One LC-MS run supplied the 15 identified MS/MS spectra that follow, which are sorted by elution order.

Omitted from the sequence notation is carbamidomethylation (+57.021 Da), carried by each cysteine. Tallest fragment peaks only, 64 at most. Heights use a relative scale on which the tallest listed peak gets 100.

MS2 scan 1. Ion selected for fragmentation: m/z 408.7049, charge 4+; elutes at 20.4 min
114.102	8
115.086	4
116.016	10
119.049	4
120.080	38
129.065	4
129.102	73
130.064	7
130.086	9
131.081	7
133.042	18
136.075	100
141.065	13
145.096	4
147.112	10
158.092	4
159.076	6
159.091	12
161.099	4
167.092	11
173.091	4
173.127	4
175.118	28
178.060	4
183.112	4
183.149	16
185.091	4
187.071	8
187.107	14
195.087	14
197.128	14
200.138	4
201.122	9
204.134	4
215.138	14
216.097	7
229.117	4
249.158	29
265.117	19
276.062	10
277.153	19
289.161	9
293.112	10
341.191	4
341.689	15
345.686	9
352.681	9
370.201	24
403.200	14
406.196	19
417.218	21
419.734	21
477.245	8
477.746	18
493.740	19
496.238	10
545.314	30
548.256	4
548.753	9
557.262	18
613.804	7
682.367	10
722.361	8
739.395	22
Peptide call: IYELCDVGHKQNR (0.99)
Explained peaks: immonium C(cam) = 133.042 | immonium Y = 136.075 | y1-NH3 = 158.092 | internal-GH-CO = 167.092 | y1 = 175.118 | internal-GH = 195.087 | a2 = 249.158 | internal-YE-CO = 265.117 | internal-CD = 276.062 | b2 = 277.153 | y2 = 289.161 | internal-YE = 293.112 | y5++ = 341.689 | y6++ = 370.201 | b3 = 406.196 | y3 = 417.218 | y7++ = 419.734 | y8++ = 477.245 | y4 = 545.314 | y9-H2O++ = 548.256 | y9-NH3++ = 548.753 | y9++ = 557.262 | y10++ = 613.804 | y5 = 682.367 | y6-NH3 = 722.361 | y6 = 739.395

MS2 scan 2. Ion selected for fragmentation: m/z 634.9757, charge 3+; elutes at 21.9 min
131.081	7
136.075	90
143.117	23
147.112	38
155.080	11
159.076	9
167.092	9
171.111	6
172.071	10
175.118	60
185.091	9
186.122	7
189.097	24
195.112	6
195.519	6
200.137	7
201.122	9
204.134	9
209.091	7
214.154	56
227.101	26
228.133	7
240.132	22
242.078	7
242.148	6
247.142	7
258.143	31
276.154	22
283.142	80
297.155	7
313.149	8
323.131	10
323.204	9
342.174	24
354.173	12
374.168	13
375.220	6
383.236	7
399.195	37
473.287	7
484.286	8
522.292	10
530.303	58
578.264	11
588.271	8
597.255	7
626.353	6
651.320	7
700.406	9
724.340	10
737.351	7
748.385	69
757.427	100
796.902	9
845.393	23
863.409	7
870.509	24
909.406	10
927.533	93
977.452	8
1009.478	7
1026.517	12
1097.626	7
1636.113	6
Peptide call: FYKEETKNDPEFVEK (0.99)
Explained peaks: immonium Y = 136.075 | y1 = 147.112 | y2-H2O = 258.143 | y2 = 276.154 | a2 = 283.142 | internal-PEF = 374.168 | y3 = 375.220 | y4 = 522.292 | b9++ = 578.264 | y6 = 748.385 | y7-H2O = 845.393 | y7 = 863.409 | y8 = 977.452

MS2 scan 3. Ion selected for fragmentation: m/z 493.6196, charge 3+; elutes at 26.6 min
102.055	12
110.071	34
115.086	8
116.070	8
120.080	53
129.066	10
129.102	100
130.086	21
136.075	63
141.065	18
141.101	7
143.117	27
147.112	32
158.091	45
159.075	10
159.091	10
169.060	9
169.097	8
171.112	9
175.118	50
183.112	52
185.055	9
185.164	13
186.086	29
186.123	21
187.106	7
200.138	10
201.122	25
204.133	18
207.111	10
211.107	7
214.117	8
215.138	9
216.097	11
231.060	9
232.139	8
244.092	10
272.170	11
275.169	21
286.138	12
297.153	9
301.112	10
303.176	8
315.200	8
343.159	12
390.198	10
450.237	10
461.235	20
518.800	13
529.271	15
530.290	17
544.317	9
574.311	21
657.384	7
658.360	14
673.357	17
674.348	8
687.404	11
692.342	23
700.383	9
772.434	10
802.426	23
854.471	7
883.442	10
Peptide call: NTVKPPAIQNLQR (0.90)
Explained peaks: y1-NH3 = 158.091 | y1 = 175.118 | b2 = 216.097 | b3-H2O = 297.153 | y2 = 303.176 | y9++ = 518.800 | y5 = 658.360

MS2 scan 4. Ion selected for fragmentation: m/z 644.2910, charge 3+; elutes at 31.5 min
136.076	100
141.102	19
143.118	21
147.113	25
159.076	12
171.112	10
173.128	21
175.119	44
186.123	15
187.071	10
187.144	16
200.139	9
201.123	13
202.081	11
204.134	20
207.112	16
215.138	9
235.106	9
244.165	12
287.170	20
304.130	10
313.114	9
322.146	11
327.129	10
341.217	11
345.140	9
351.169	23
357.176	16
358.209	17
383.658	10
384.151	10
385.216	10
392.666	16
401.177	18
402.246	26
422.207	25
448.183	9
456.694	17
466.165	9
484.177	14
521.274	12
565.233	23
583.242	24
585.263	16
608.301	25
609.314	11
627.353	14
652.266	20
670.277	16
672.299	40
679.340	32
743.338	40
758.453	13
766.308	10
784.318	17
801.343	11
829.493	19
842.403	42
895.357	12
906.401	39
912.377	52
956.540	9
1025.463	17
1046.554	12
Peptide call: SDHGSVSNQLYASYAM[+15.9949]GK (0.99)
Explained peaks: immonium Y = 136.076 | y1 = 147.113 | internal-AS = 159.076 | y2-H2O = 186.123 | internal-SN = 202.081 | y2 = 204.134 | internal-YA-CO = 207.112 | internal-YA = 235.106 | y3-CH4SO = 287.170 | y3 = 351.169 | y4-CH4SO = 358.209 | b8-H2O++ = 383.658 | b8-NH3++ = 384.151 | b8++ = 392.666 | y4 = 422.207 | b9-NH3++ = 448.183 | b9++ = 456.694 | b5-H2O = 466.165 | b5 = 484.177 | y5-CH4SO = 521.274 | b6-H2O = 565.233 | b6 = 583.242 | y5 = 585.263 | y6-CH4SO = 608.301 | b7-H2O = 652.266 | b7 = 670.277 | y6 = 672.299 | y7-CH4SO = 679.340 | y7 = 743.338 | b8-H2O = 766.308 | b8 = 784.318 | y8-CH4SO = 842.403 | b9-NH3 = 895.357 | y8 = 906.401 | b9 = 912.377 | b10 = 1025.463

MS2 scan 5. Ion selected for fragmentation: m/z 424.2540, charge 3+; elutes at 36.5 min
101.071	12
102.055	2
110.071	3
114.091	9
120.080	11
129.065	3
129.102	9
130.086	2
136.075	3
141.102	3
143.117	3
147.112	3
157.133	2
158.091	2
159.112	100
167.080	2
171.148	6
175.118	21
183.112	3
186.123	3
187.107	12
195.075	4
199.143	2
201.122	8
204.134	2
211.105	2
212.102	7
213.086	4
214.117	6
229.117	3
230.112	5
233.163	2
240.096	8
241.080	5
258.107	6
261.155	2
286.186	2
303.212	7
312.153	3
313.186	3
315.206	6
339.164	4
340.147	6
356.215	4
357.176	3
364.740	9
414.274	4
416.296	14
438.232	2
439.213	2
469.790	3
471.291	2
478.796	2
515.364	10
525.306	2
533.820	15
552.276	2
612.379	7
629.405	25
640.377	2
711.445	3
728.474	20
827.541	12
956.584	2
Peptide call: SVQEVVNVLKR (0.99)
Explained peaks: immonium Q = 101.071 | immonium E = 102.055 | y1-NH3 = 158.091 | a2 = 159.112 | internal-VV-CO = 171.148 | y1 = 175.118 | internal-VN-CO = 186.123 | b2 = 187.107 | internal-VV = 199.143 | internal-EV-CO = 201.122 | internal-EV-H2O = 211.105 | internal-VN = 214.117 | internal-EV = 229.117 | internal-QE-CO = 230.112 | internal-QE-H2O = 240.096 | internal-QE = 258.107 | y2-NH3 = 286.186 | y2 = 303.212 | internal-VVN = 313.186 | y5++ = 315.206 | internal-VQE-H2O = 339.164 | internal-VQE = 357.176 | y6++ = 364.740 | y7++ = 414.274 | y3 = 416.296 | y8-H2O++ = 469.790 | y8++ = 478.796 | y4 = 515.364 | y9-H2O++ = 533.820 | y5-NH3 = 612.379 | y5 = 629.405 | y6-NH3 = 711.445 | y6 = 728.474 | y7 = 827.541 | y8 = 956.584

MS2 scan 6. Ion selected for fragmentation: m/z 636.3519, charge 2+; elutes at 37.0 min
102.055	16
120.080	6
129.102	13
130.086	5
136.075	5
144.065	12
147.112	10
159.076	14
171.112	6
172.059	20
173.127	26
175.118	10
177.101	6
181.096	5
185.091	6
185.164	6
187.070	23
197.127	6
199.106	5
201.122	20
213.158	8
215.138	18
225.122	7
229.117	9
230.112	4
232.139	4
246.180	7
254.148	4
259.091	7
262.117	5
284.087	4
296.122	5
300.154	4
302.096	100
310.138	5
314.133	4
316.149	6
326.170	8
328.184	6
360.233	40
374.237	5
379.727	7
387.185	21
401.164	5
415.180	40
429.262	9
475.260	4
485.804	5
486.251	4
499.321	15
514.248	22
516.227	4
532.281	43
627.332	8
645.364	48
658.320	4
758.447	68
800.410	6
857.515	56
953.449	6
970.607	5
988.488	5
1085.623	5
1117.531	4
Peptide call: DADIVLIGDKGR (0.99)
Explained peaks: a2 = 159.076 | internal-IG = 171.112 | y1 = 175.118 | internal-IV-CO = 185.164 | b2 = 187.070 | internal-DI-CO = 201.122 | internal-IV = 213.158 | internal-DI = 229.117 | y2 = 232.139 | b3-H2O = 284.087 | internal-ADI = 300.154 | b3 = 302.096 | internal-DIV = 328.184 | y3 = 360.233 | y7++ = 379.727 | a4 = 387.185 | b4 = 415.180 | y8++ = 429.262 | y4 = 475.260 | y9++ = 485.804 | a5 = 486.251 | b5 = 514.248 | y5 = 532.281 | b6 = 627.332 | y6 = 645.364 | y7 = 758.447 | y8 = 857.515 | y9 = 970.607 | y10 = 1085.623

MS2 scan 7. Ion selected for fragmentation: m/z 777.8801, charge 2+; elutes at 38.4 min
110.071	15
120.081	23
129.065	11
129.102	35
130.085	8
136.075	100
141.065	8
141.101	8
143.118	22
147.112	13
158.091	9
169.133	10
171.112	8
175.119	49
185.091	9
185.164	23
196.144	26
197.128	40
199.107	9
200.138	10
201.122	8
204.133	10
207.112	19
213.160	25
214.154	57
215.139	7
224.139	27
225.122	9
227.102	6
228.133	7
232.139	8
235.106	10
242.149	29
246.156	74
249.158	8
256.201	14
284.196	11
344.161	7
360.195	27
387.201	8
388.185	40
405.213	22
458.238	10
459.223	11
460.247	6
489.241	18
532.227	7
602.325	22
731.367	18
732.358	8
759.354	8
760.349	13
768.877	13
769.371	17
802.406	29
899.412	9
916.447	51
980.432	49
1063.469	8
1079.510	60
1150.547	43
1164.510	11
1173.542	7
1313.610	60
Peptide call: QLYAYNAEIEQGR (0.99)
Explained peaks: immonium Y = 136.075 | y1-NH3 = 158.091 | y1 = 175.119 | internal-YA-CO = 207.112 | a2 = 214.154 | b2-H2O = 224.139 | b2-NH3 = 225.122 | y2 = 232.139 | internal-YA = 235.106 | b2 = 242.149 | y3 = 360.195 | b3-H2O = 387.201 | b3-NH3 = 388.185 | b3 = 405.213 | b4-H2O = 458.238 | b4-NH3 = 459.223 | y4 = 489.241 | y5 = 602.325 | y6 = 731.367 | precursor-H2O++ = 768.877 | precursor-NH3++ = 769.371 | y7 = 802.406 | y8-NH3 = 899.412 | y8 = 916.447 | y9 = 1079.510 | y10 = 1150.547 | y11 = 1313.610

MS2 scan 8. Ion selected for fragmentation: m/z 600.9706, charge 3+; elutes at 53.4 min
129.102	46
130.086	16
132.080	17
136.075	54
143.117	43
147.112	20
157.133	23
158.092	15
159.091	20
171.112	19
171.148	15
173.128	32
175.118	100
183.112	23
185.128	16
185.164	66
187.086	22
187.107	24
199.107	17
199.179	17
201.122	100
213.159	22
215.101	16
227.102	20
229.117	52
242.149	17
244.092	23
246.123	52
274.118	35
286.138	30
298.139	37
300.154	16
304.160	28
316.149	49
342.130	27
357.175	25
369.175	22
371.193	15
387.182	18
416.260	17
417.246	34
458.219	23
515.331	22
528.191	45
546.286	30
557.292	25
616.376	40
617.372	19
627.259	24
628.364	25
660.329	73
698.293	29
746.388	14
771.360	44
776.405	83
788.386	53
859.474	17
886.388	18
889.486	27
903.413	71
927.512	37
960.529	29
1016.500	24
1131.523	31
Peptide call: VTDVAALDLDQNELER (0.99)
Explained peaks: y1-NH3 = 158.092 | a2 = 173.128 | y1 = 175.118 | b2-H2O = 183.112 | b2 = 201.122 | internal-VAA = 242.149 | internal-DVA = 286.138 | b3-H2O = 298.139 | internal-ALD = 300.154 | y2 = 304.160 | b3 = 316.149 | internal-LDQ = 357.175 | internal-AALD = 371.193 | y3 = 417.246 | y4 = 546.286 | b6 = 557.292 | y5 = 660.329 | y6-NH3 = 771.360 | y6 = 788.386 | y7-NH3 = 886.388 | y7 = 903.413 | y8 = 1016.500 | y9 = 1131.523

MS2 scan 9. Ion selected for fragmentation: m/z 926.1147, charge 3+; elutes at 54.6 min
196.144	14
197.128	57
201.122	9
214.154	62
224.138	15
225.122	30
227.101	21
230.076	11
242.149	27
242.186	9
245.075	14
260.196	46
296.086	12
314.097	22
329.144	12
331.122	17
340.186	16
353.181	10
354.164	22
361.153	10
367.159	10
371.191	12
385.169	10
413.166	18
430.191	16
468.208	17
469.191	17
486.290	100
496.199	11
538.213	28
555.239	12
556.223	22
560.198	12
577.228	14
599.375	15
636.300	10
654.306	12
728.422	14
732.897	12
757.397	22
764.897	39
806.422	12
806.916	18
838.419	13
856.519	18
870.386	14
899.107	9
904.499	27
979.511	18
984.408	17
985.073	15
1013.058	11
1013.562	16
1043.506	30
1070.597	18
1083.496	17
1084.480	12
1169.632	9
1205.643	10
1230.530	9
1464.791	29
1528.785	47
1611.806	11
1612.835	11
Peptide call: QLEDSVTDNVM[+15.9949]PAEDM[+15.9949]IKEIPELK (0.90)
Explained peaks: internal-VT = 201.122 | a2 = 214.154 | b2-H2O = 224.138 | b2-NH3 = 225.122 | internal-PE = 227.101 | internal-DN = 230.076 | b2 = 242.149 | y2-H2O = 242.186 | internal-ED = 245.075 | y2 = 260.196 | internal-DNV = 329.144 | internal-TDN = 331.122 | internal-EIP = 340.186 | b3-H2O = 353.181 | b3-NH3 = 354.164 | internal-NVM[+15.9949] = 361.153 | b3 = 371.191 | internal-PAED = 413.166 | internal-VTDN = 430.191 | b4-H2O = 468.208 | b4-NH3 = 469.191 | y4 = 486.290 | b5-H2O = 555.239 | b5-NH3 = 556.223 | internal-PAEDM[+15.9949] = 560.198 | y5 = 599.375 | b6-H2O = 654.306 | y6 = 728.422 | y13-CH4SO++ = 732.897 | y13++ = 764.897 | y14++ = 838.419 | y7 = 856.519 | b8-H2O = 870.386 | b10-H2O = 1083.496 | b10-NH3 = 1084.480 | b11-H2O = 1230.530 | y13-CH4SO = 1464.791 | y13 = 1528.785

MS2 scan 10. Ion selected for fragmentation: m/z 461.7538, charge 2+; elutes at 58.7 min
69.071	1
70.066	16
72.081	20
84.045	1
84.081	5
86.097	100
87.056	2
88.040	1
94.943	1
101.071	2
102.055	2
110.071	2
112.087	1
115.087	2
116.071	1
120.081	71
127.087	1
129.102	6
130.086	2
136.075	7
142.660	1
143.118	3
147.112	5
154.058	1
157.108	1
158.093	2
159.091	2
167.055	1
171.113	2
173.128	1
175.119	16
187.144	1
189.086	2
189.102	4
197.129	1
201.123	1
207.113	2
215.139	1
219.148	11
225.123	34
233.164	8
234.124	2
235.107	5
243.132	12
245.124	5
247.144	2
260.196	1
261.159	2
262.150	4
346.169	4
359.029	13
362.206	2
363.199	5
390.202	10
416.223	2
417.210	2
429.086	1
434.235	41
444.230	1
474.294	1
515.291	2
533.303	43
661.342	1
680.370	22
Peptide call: [+42.0106]-SLFVATSR (0.99)
Explained peaks: immonium V = 72.081 | immonium L/I = 86.097 | a1 = 102.055 | immonium R-NH3 = 112.087 | immonium F = 120.081 | internal-VA-CO = 143.118 | y1-H2O = 157.108 | y1-NH3 = 158.093 | internal-VA = 171.113 | y1 = 175.119 | internal-TS = 189.086 | a2 = 215.139 | internal-FV-CO = 219.148 | b2-H2O = 225.123 | internal-LF-CO = 233.164 | b2 = 243.132 | y2-NH3 = 245.124 | internal-FV = 247.144 | internal-LF = 261.159 | y2 = 262.150 | y3-NH3 = 346.169 | a3 = 362.206 | y3 = 363.199 | b3 = 390.202 | y4-H2O = 416.223 | y4-NH3 = 417.210 | y4 = 434.235 | y5-H2O = 515.291 | y5 = 533.303 | y6 = 680.370

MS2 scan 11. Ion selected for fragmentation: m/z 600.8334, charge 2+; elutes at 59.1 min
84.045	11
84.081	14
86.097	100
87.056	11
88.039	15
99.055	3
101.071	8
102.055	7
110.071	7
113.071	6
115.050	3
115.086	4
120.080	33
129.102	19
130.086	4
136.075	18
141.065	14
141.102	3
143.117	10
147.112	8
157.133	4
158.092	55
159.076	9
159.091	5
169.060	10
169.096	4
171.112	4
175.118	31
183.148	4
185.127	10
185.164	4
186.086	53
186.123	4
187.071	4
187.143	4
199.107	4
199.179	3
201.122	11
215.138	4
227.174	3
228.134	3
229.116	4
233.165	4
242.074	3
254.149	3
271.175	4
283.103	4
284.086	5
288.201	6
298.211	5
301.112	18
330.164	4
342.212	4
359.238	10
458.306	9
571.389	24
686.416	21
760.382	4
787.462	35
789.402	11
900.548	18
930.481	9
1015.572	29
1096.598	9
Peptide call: NADLTDLVALR (0.99)
Explained peaks: immonium L/I = 86.097 | a1 = 87.056 | immonium D = 88.039 | internal-VA-CO = 143.117 | internal-AL-CO = 157.133 | a2 = 158.092 | internal-AD-CO = 159.076 | b2-NH3 = 169.060 | internal-VA = 171.112 | y1 = 175.118 | internal-AL = 185.127 | b2 = 186.086 | internal-AD = 187.071 | internal-LT-CO = 187.143 | internal-DL-CO = 201.122 | internal-LT = 215.138 | internal-DL = 229.116 | y2-NH3 = 271.175 | b3-H2O = 283.103 | b3-NH3 = 284.086 | y2 = 288.201 | b3 = 301.112 | internal-DLT = 330.164 | y3-NH3 = 342.212 | y3 = 359.238 | y4 = 458.306 | y5 = 571.389 | y6 = 686.416 | y7 = 787.462 | y8 = 900.548 | y9 = 1015.572

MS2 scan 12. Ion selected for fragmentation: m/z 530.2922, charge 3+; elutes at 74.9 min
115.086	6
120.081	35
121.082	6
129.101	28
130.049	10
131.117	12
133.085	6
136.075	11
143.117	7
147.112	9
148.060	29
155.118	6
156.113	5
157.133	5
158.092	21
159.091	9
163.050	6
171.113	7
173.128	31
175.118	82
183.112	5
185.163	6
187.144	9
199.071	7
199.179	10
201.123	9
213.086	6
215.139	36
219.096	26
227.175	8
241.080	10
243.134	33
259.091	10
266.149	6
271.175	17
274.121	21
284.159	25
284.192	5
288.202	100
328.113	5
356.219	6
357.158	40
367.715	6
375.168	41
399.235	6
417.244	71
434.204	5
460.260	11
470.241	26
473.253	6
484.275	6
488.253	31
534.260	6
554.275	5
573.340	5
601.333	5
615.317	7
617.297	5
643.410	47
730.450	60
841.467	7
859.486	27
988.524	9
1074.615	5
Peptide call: LCTLLEESLLELR (0.99)
Explained peaks: y1-NH3 = 158.092 | internal-SL-CO = 173.128 | y1 = 175.118 | internal-SL-H2O = 183.112 | internal-TL-CO = 187.144 | internal-LL-CO = 199.179 | internal-SL = 201.123 | internal-TL = 215.139 | internal-LL = 227.175 | internal-EE-H2O = 241.080 | internal-LE = 243.134 | internal-EE = 259.091 | y2-NH3 = 271.175 | b2 = 274.121 | y2 = 288.202 | internal-LLE = 356.219 | b3-H2O = 357.158 | b3 = 375.168 | y3-H2O = 399.235 | y3 = 417.244 | a4 = 460.260 | b4-H2O = 470.241 | b4 = 488.253 | a5 = 573.340 | b5 = 601.333 | y5 = 643.410 | y7-H2O = 841.467 | y7 = 859.486 | y8 = 988.524

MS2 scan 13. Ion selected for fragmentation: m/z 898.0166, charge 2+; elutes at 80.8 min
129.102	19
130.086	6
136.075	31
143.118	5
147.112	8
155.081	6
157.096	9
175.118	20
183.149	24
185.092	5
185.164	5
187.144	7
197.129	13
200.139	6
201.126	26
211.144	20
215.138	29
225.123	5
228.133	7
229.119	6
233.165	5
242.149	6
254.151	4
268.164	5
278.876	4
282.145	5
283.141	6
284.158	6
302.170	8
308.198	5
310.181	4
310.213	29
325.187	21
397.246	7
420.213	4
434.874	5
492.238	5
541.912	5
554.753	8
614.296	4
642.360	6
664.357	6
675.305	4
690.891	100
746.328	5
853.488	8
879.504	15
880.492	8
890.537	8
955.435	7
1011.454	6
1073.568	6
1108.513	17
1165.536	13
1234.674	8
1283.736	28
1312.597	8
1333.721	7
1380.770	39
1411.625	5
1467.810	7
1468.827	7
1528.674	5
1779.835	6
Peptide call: LTISPPLLNELIASADK (0.90)
Explained peaks: y1-H2O = 129.102 | y1-NH3 = 130.086 | y1 = 147.112 | a2 = 187.144 | b2-H2O = 197.129 | b2 = 215.138 | internal-SPP = 282.145 | internal-TIS-H2O = 284.158 | internal-TIS = 302.170 | internal-PPL = 308.198 | b3-H2O = 310.213 | b4-H2O = 397.246 | y4 = 420.213 | y12++ = 642.360 | y13++ = 690.891 | y10 = 1073.568 | y12 = 1283.736 | y13 = 1380.770 | y14 = 1467.810

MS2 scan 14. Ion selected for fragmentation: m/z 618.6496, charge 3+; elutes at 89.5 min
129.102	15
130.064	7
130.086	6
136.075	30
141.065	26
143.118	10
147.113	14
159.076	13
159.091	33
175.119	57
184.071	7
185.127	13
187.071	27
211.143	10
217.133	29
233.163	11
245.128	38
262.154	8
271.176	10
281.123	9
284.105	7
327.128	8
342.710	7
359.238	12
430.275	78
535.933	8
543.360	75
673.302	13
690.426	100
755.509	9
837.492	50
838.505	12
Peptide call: ADGTPFWNQFFIAALR (0.90)
Explained peaks: a2 = 159.076 | immonium W = 159.091 | y1 = 175.119 | internal-IA = 185.127 | b2 = 187.071 | internal-PF-CO = 217.133 | internal-PF = 245.128 | y2-NH3 = 271.176 | b4-H2O = 327.128 | y3 = 359.238 | y4 = 430.275 | y5 = 543.360 | internal-PFWNQ = 673.302 | y6 = 690.426 | y7 = 837.492

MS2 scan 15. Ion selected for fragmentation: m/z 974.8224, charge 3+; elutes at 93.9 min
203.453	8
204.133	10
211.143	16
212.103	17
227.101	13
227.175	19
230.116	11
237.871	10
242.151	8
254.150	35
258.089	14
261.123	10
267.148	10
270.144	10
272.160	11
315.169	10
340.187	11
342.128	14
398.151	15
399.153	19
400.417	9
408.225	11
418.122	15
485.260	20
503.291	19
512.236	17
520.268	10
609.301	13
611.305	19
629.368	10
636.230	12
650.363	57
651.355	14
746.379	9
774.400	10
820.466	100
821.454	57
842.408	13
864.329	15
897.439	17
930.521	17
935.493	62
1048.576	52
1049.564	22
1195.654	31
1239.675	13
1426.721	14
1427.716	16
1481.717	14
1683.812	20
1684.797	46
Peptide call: ATVFPIPEDGIVPCCAFLDGIFINTR (0.90)
Explained peaks: internal-PI = 211.143 | internal-PE = 227.101 | b3-H2O = 254.150 | b3 = 272.160 | internal-IPE = 340.187 | internal-PED = 342.128 | internal-PEDG = 399.153 | internal-PCC = 418.122 | y4 = 503.291 | internal-PEDGI = 512.236 | internal-PEDGIV = 611.305 | b6 = 629.368 | internal-PCCAF = 636.230 | y5 = 650.363 | y7 = 820.466 | y14++ = 842.408 | y8 = 935.493 | y9 = 1048.576 | y10 = 1195.654 | b12 = 1239.675 | y12 = 1426.721 | y12 isotope = 1427.716 | y14 = 1683.812

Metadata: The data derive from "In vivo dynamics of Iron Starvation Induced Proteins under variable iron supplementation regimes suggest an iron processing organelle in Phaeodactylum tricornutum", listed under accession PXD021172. This sample is of Phaeodactylum tricornutum origin. Conditions of this sample: material: cells. The sample was digested using trypsin. The instrument was Q Exactive Plus.